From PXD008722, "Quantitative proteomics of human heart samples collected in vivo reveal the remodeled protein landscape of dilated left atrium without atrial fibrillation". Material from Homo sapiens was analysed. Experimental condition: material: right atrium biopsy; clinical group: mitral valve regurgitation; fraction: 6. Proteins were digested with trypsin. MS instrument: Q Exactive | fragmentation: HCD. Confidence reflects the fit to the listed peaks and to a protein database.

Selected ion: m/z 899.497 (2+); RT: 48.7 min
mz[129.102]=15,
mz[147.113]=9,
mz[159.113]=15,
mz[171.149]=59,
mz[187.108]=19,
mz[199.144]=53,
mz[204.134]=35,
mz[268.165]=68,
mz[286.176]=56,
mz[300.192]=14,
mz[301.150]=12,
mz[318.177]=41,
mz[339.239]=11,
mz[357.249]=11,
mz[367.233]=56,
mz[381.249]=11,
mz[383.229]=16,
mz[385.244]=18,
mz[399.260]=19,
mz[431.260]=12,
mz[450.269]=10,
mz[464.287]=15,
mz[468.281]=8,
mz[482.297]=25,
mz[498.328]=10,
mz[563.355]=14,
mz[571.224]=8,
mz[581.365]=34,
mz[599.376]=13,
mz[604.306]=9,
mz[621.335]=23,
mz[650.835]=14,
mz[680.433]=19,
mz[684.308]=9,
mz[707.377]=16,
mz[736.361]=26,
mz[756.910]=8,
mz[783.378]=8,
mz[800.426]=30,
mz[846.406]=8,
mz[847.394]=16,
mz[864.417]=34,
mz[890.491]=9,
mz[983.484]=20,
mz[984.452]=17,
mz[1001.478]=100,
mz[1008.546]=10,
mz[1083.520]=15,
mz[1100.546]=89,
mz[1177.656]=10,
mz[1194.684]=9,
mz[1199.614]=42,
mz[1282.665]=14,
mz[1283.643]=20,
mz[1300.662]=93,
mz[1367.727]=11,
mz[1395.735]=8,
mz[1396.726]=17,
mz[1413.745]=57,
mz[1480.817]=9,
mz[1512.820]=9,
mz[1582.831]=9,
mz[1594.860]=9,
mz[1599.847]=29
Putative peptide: VVSVLTVVHQDW[Trp->Kynurenin]LNGK 90%
Mods: oxidation to kynurenine on W12
Theoretical neutral mass: 1796.9785 Da
Intensity explained: 87%
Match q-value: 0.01
Protein: Immunoglobulin heavy constant gamma 2 (IGHG2, P01859)
Precursor neutral mass: 1796.979 Da
Ion assignments: y8 (1001.478), y11 (1300.662), y9 (1100.546), b3-H2O (268.165), a2 (171.149), y12 (1413.745), b3 (286.176), b4-H2O (367.233), b2 (199.144), y10 (1199.614), y3 (318.177), y2 (204.134), y7 (864.417), b6-H2O (581.365), y14^2 (800.426), y14 (1599.847), y6 (736.361), y5 (621.335), y11-NH3 (1283.643), y2-NH3 (187.108), b7-H2O (680.433), int(VSVL) (399.260), b4 (385.244), y8-NH3 (984.452), y12-NH3 (1396.726), y12^2 (707.377), y7-NH3 (847.394), y1-H2O (129.102), y9-NH3 (1083.520), int(SVL) (300.192), y11^2 (650.835), b6 (599.376), y4 (431.260), y3-NH3 (301.150), a4 (357.249), b12 (1367.727), b11 (1177.656), b5 (498.328), y1 (147.113), p-H2O^2 (890.491), y13 (1512.820), b14 (1594.860), y5-NH3 (604.306), y14-NH3 (1582.831), b13 (1480.817), y7-H2O (846.406), y12-H2O (1395.735), y13^2 (756.910), int(HQDW[Trp->Kynurenin]) (571.224)